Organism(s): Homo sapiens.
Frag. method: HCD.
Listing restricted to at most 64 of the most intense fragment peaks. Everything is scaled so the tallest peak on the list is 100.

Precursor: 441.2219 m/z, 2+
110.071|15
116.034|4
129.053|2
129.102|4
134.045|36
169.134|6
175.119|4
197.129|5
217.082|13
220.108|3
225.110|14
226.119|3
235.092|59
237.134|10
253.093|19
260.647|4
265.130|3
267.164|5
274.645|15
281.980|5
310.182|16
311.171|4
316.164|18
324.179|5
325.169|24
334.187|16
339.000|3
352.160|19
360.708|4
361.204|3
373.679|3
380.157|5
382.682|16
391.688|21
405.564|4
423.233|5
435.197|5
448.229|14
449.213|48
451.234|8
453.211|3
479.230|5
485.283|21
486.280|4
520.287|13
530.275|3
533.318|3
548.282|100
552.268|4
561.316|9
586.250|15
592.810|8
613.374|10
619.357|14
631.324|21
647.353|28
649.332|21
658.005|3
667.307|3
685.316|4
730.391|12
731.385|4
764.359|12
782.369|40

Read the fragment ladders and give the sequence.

Neutral precursor mass: 880.429 Da, from m/z 441.2219 at charge 2+.

y series from the C-terminal end, starting value H2O + H+ (19.018):
y1 134.045: +115.027 = D
y2 235.092: +101.047 = T
y 586.250: +351.158 = a stretch of undetermined residues
y 685.316: +99.066 = V
y 782.369: +97.053 = P
Step from the last y ion to MH+: 99.07 = V

Stepping through the b ions from the N-terminus, beginning from a proton (1.007):
b2 197.129: +196.122 = a gap that may be P + V (this step gives no order)
b 548.282: +351.153 = a stretch of undetermined residues
b 647.353: +99.071 = V
Whole peptide (MH+, less water) minus the last b ion: 216.07 = a gap that may be D + T, or E + S (this step gives no order)

Given the precursor mass, the b ion at 548.282 and the y ion at 586.250 break bonds that are 252.09 apart: a gap that may be D + H (this step gives no order)

From these steps alone: VPV[gap 252.09]VTD.

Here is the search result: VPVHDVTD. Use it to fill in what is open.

The gap of 252.09 is HD, calculated 252.086.
The peptide's calculated mass is 880.429 Da.

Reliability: 0.99
Explained peaks: 134.045 is y1, 235.092 is y2, 586.250 is y5, 685.316 is y6, 782.369 is y7, 391.688 is y7++, 197.129 is b2, 548.282 is b5, 274.645 is b5++, 647.353 is b6, 324.179 is b6++, 116.034 is y1-H2O, 217.082 is y2-H2O, 667.307 is y6-H2O, 764.359 is y7-H2O, 382.682 is y7-H2O++, 530.275 is b5-H2O, 730.391 is b7-H2O, 169.134 is a2, 520.287 is a5, 619.357 is a6, 237.134 is int VH, 253.093 is int HD, 334.187 is int PVH, 352.160 is int VHD, 449.213 is int PVHD, 453.211 is int HDVT, 649.332 is int PVHDVT, 110.071 is H immonium